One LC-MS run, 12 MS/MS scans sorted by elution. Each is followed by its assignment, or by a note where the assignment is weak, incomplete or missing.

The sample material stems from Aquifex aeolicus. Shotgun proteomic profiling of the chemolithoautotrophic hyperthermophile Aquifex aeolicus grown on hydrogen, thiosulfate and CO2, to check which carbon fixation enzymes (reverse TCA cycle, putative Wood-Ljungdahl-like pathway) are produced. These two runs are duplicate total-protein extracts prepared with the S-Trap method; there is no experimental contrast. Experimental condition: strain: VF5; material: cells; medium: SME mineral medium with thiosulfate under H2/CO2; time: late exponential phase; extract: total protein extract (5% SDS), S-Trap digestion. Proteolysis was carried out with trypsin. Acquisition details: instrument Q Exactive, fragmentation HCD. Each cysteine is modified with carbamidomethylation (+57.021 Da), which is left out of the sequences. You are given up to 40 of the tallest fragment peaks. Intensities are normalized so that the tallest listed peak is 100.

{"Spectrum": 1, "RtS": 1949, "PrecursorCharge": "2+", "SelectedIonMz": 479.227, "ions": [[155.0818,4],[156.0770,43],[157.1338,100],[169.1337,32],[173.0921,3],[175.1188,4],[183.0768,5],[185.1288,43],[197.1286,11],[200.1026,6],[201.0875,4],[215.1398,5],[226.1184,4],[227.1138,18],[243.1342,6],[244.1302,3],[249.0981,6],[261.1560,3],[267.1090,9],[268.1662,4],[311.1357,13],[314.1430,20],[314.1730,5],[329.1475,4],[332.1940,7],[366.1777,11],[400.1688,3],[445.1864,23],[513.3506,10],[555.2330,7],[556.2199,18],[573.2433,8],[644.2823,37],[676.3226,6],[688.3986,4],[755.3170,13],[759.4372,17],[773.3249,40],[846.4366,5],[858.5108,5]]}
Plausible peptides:
* ALEAQMSAH, near certain, 99%
Order taken from the database: A1-L2
Fragment annotation: y1 at 156.0770, a2 at 157.1338, int(EA-28) at 173.0921, int(EA-18) at 183.0768, b2 at 185.1288, int(AQ) at 200.1026, int(EA) at 201.0875, int(LE-28) at 215.1398, y2 at 227.1138, int(LE) at 243.1342, int(EAQ-18) at 311.1357, y3 at 314.1430, b3 at 314.1730, int(EAQ) at 329.1475, y4 at 445.1864, y5-18 at 555.2330, y5-17 at 556.2199, y5 at 573.2433, y6 at 644.2823, y7-18 at 755.3170, y7 at 773.3249

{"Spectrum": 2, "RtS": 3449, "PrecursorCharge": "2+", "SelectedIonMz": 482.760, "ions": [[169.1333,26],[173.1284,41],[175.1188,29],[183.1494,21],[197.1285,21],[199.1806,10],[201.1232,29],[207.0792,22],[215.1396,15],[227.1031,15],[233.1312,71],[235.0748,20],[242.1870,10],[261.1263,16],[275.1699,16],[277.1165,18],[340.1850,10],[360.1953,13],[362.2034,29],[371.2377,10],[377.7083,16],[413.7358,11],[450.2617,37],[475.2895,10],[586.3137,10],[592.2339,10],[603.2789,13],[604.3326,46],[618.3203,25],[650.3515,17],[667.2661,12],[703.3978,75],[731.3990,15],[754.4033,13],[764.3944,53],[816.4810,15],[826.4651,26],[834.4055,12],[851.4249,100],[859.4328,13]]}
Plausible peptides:
* M(+15.99)LVEISGAK isolated at M+1, very likely, 90%
Order taken from the database: G7-K9
Fragment annotation: b2-64 at 197.1285, y2-17 at 201.1232, a2 at 233.1312, b2 at 261.1263, y3 at 275.1699, b3 at 360.1953, y4 at 362.2034, parent-64^2+ at 450.2617, y5 at 475.2895, y6-18 at 586.3137, y6 at 604.3326, y7 at 703.3978, y8 at 816.4810

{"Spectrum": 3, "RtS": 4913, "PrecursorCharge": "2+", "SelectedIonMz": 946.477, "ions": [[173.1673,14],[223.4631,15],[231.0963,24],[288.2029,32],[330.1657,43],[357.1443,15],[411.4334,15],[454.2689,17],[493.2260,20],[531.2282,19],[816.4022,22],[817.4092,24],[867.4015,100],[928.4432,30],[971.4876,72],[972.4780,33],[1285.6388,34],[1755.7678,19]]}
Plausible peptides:
* TEVYIEGKPVNEEDLR isolated at M+1, very likely, 90%
Order taken from the database: T1-E2, E6-K8, P9-D14, L15-R16
Fragment annotation: b2 at 231.0963, y2 at 288.2029, b3 at 330.1657, b4 at 493.2260, y8 at 971.4876, y11 at 1285.6388

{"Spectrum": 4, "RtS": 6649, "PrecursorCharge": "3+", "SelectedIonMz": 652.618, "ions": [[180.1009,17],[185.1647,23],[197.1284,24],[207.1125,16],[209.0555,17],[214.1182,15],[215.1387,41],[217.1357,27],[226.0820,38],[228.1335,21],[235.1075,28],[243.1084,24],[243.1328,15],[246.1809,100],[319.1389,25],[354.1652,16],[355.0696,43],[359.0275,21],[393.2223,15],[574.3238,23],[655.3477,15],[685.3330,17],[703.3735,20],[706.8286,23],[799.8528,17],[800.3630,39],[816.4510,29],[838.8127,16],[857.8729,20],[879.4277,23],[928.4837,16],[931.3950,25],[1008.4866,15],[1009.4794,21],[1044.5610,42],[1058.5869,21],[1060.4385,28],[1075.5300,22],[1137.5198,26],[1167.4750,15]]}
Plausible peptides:
* NQN(+0.98)GEFQEESHFFDVK, very likely, 90%
Order taken from the database: N1-Q2, G4-E5, F6-Q7, S10-H11, F12-D14, V15-K16
Fragment annotation: b2-17 at 226.0820, b2 at 243.1084, y2 at 246.1809, y5 at 655.3477, y11^2+ at 706.8286, y13^2+ at 799.8528, y7 at 879.4277, y8 at 1008.4866, y9 at 1137.5198

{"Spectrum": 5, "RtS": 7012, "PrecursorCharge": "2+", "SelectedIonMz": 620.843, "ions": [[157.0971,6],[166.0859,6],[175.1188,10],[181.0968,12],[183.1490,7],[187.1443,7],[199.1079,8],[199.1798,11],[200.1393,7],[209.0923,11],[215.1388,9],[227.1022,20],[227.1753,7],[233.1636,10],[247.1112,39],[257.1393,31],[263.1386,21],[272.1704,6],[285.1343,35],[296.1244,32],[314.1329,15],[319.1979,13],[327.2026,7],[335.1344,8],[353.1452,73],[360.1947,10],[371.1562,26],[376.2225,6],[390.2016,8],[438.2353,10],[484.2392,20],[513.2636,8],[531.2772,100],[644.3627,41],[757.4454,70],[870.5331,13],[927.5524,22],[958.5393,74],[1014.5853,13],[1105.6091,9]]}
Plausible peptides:
* (+27.99)-TPSGIIIPDTAK, very likely, 90%
Order taken from the database: T1-P2, P8-D9, T10-K12
Fragment annotation: a2 at 199.1079, int(II-28) at 199.1798, y2-18 at 200.1393, b2-18 at 209.0923, b2 at 227.1022, int(II) at 227.1753, b3-18 at 296.1244, b3 at 314.1329, y3 at 319.1979, b4-18 at 353.1452, b4 at 371.1562, b5 at 484.2392, y5-18 at 513.2636, y5 at 531.2772, y6 at 644.3627, y7 at 757.4454, y8 at 870.5331, y9 at 927.5524, y10 at 1014.5853

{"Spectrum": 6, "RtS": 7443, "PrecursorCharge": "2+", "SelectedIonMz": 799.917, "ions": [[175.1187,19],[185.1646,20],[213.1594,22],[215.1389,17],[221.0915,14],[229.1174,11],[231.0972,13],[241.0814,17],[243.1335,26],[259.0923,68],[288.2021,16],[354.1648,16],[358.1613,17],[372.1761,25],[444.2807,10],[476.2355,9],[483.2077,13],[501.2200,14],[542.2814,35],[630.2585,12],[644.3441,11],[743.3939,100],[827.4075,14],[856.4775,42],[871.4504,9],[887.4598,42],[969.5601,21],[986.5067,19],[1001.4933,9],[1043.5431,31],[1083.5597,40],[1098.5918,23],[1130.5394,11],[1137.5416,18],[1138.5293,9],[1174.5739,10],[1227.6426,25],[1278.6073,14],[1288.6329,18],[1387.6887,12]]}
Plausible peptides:
* EEIEEIIPAVEEAK, very likely, 90%
Order taken from the database: P8-V10, E11-K14
Fragment annotation: int(EI-28) at 215.1389, int(VE) at 229.1174, a2 at 231.0972, b2-18 at 241.0814, int(EI) at 243.1335, b2 at 259.0923, b3-18 at 354.1648, int(VEE) at 358.1613, b3 at 372.1761, y4 at 476.2355, b4-18 at 483.2077, b4 at 501.2200, b5 at 630.2585, y7 at 743.3939, y8 at 856.4775, y9 at 969.5601, y10 at 1098.5918, y11 at 1227.6426

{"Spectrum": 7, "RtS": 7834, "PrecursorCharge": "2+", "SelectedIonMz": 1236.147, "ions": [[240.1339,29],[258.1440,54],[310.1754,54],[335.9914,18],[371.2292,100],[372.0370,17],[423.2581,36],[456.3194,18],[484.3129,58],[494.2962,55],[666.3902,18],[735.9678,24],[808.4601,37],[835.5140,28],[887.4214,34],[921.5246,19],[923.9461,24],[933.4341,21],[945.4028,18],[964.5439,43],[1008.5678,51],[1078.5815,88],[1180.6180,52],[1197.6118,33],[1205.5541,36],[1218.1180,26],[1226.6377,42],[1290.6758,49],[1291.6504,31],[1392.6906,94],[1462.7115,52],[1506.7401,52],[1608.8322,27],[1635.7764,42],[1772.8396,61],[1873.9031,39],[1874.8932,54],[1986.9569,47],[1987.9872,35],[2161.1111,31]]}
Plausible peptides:
* GSILILTHENPDGDSLGSGLALYK isolated at M+1, near certain, 99%
Order taken from the database: G1-I3, P11-D12, G13-D14, G17-L20, Y23-K24
Fragment annotation: b3-18 at 240.1339, b3 at 258.1440, y2 at 310.1754, b4 at 371.2292, y3 at 423.2581, a5 at 456.3194, b5 at 484.3129, y4 at 494.2962, y8 at 808.4601, b8 at 835.5140, y9 at 921.5246, b19-17^2+ at 923.9461, b9 at 964.5439, y10 at 1008.5678, b10 at 1078.5815, y12 at 1180.6180, parent-18^2+ at 1226.6377, b12 at 1290.6758, y14 at 1392.6906, b14 at 1462.7115, y15 at 1506.7401, y16 at 1635.7764, y17 at 1772.8396, y18 at 1873.9031, y18 iso1 at 1874.8932, y19 at 1986.9569, b22 at 2161.1111

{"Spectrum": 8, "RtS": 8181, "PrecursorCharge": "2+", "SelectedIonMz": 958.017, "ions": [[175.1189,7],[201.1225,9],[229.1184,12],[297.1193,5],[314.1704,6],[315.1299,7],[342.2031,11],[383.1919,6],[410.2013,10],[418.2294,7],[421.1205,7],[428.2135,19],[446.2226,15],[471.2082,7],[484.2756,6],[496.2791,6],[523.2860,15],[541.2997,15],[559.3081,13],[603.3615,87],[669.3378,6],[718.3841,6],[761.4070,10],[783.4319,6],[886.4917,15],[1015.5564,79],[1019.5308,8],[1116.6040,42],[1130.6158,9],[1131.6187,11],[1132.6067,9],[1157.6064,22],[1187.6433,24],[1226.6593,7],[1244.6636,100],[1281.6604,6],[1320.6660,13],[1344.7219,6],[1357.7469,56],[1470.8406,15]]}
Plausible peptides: unassigned

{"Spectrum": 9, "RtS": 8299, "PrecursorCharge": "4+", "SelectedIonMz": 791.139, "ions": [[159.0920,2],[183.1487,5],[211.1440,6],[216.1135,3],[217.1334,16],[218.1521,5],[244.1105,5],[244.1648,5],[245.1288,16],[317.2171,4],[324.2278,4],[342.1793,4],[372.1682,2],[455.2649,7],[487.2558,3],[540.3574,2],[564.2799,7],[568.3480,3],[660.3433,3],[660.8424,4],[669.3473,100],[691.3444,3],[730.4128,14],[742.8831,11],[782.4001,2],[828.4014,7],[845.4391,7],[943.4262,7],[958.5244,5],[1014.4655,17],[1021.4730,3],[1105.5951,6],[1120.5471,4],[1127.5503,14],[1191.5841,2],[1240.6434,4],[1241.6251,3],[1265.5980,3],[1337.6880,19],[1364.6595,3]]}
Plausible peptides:
* GWQSINESDMLAKPDPNTAFIDPFIEPK isolated at M+1, very likely, 90%
Order taken from the database: G1-W2, S4-A19, P23-E26, P27-K28
Fragment annotation: Imm-W at 159.0920, a2 at 216.1135, b2 at 244.1105, y2 at 244.1648, b3 at 372.1682, y6 at 730.4128, y7 at 845.4391, y8 at 958.5244, y9 at 1105.5951

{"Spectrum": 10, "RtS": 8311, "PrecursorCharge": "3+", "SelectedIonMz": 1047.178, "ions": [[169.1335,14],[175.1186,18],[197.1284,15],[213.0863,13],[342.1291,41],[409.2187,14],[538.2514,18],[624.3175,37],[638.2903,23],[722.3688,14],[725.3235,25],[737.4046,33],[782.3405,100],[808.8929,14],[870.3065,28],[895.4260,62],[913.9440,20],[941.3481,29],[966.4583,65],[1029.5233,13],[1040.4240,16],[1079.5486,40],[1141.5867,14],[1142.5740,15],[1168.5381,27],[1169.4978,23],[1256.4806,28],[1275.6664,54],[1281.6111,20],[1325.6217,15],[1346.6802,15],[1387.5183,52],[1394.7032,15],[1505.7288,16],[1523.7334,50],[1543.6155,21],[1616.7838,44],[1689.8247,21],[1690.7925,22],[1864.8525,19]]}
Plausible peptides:
* EHMLLISGN(+0.98)GDIIEPDEPVLAIGSGGDYAR, very likely, 90%
Order taken from the database: H2-L5, S7-D11, P15-E17, P18-V19, G25-D27, Y28-A29
Fragment annotation: int(PV-28) at 169.1335, y1 at 175.1186, int(PV) at 197.1284, int(PD) at 213.0863, int(EPD) at 342.1291, y3 at 409.2187, int(PDEPV) at 538.2514, b5 at 624.3175, y6 at 638.2903, y7 at 725.3235, b6 at 737.4046, y8 at 782.3405, y16^2+ at 808.8929, y9 at 895.4260, y10 at 966.4583, y11 at 1079.5486, b11 at 1168.5381, y13 at 1275.6664, b12 at 1281.6111, b13 at 1394.7032, y29^2+ at 1505.7288, b14 at 1523.7334, y16 at 1616.7838, b17 at 1864.8525

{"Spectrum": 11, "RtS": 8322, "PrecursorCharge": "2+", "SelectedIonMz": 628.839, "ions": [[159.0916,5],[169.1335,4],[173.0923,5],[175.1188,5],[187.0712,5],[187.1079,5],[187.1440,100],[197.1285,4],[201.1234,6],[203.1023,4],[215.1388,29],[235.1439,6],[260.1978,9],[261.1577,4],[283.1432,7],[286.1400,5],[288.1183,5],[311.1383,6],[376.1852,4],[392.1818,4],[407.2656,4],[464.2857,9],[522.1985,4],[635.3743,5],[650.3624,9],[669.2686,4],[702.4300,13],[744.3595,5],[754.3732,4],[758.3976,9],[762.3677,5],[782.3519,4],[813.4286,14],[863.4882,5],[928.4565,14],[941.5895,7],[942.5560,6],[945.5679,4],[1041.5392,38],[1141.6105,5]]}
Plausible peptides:
* TILDYWGFIK isolated at M+1, near certain, 99%
Order taken from the database: T1-I2, I9-K10
Fragment annotation: Imm-W at 159.0916, a2 at 187.1440, b2-18 at 197.1285, b2 at 215.1388, y2 at 260.1978, int(FI) at 261.1577, int(LDY) at 392.1818, y3 at 407.2656, y4 at 464.2857, int(DYWG) at 522.1985, y5 at 650.3624, y6 at 813.4286, y7 at 928.4565, y8 at 1041.5392

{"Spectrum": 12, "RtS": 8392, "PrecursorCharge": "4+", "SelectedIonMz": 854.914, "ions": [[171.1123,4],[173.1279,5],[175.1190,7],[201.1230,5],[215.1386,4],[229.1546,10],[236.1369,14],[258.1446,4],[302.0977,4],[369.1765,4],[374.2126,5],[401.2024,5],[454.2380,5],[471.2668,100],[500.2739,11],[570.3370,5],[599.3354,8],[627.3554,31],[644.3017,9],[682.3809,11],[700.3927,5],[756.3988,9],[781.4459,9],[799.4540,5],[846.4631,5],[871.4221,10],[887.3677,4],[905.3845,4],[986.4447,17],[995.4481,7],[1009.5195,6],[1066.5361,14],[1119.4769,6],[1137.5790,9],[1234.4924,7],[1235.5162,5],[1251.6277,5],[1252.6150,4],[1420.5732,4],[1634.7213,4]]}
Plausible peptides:
* VASELVTVIDDATLPYHN(+0.98)GSFTVDDEGVPAQR, very likely, 90%
Order taken from the database: V1-A2, E4-L5, I9-L14, P15-V23, A30-Q31
Fragment annotation: b2 at 171.1123, int(VT-28) at 173.1279, y1 at 175.1190, int(VT) at 201.1230, int(TL) at 215.1386, y4^2+ at 236.1369, b3 at 258.1446, int(DDA) at 302.0977, b4-18 at 369.1765, y3 at 374.2126, int(ASEL) at 401.2024, y4-17 at 454.2380, y4 at 471.2668, b5 at 500.2739, y5 at 570.3370, b6 at 599.3354, y6 at 627.3554, b7-18 at 682.3809, b7 at 700.3927, y7 at 756.3988, b8-18 at 781.4459, b8 at 799.4540, y8 at 871.4221, y9 at 986.4447, y18^2+ at 995.4481